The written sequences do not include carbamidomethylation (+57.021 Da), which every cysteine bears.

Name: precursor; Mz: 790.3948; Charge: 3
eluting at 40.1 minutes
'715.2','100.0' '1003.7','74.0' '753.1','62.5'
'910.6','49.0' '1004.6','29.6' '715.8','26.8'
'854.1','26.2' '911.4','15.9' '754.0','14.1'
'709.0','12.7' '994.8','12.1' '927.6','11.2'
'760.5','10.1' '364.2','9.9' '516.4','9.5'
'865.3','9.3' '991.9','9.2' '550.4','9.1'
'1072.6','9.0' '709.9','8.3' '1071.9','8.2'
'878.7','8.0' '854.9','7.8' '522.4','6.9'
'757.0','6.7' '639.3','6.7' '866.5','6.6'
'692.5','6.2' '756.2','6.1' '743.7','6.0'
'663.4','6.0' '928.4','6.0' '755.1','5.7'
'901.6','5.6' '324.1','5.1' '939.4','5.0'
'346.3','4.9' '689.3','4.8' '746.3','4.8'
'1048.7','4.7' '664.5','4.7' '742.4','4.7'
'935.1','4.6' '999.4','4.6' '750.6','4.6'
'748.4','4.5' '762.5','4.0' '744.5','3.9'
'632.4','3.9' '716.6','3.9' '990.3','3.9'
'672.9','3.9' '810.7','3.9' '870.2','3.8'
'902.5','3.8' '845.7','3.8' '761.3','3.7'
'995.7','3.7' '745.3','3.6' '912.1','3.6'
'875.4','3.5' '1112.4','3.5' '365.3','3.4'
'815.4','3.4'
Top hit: LLHWISDNRETEDEDQLKK
Probability correct: 99%
PTMs: none
Precursor error: -1.4 ppm
Share of listed intensity explained: 61%
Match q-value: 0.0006
Protein match: Uncharacterized protein (TCDM_06825, V5BFQ6)
Residues: 197-215
Taxon: Trypanosoma cruzi
Peak annotations:
* 346.3 = b3-H2O
* 364.2 = b3
* 365.3 = b3 iso1
* 516.4 = y4
* 550.4 = b4
* 663.4 = b5
* 715.2 = y17^3
* 742.4 = y6-H2O
* 750.6 = b6
* 753.1 = y12^2
* 760.5 = y6
* 761.3 = y6 iso1
* 854.1 = y14^2
* 875.4 = y7
* 910.6 = y15^2
* 927.6 = b15^2
* 991.9 = b16^2
* 1003.7 = y16^2
* 1004.6 = y8
* 1071.9 = y17^2

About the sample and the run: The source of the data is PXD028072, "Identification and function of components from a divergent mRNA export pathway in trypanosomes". The sample under study is from Trypanosoma cruzi Dm28c. Recorded for this sample: strain: Dm28c; treatment: pull-down bait TcSub2. Cleaved with trypsin. Recorded on LTQ Orbitrap XL ETD. Fragment m/z values are accurate only to about 0.5.